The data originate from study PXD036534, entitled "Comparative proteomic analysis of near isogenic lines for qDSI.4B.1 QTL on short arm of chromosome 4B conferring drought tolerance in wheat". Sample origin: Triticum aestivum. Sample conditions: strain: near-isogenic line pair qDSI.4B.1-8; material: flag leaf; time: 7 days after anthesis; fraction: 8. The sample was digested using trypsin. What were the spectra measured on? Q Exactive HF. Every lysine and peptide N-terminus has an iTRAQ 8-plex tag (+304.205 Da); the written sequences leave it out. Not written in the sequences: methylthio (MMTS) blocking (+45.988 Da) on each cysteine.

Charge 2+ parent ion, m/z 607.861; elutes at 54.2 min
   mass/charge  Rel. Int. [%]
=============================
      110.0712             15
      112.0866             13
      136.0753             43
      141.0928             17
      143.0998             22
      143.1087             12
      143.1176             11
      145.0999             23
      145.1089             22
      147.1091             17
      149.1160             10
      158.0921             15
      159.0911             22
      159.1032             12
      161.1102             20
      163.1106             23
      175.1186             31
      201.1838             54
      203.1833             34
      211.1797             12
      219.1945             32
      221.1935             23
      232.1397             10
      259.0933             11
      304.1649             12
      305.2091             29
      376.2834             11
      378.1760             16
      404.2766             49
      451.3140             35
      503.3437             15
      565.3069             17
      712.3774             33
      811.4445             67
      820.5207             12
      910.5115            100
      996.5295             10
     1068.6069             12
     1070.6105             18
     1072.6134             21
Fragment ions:
175.12 y_1
232.14 y_2
565.31 y_5
712.38 y_6
811.44 y_7
404.28 b_1
503.34 b_2
820.52 b_5
158.09 y_1-NH3
378.18 y_3-NH3
376.28 a_1
304.16 int VFG
112.09 imm R-NH3
136.08 imm Y
305.21 tag ion
Plausible peptides:
1. VVFGLYGR	almost certain, 99%
Modified residues: only the fixed ones; Calculated monoisotopic mass: 1213.7126 Da; Bond coverage: 6 of 7; Observed mass: 1213.707 Da; Residues the ladder does not order: G4-L5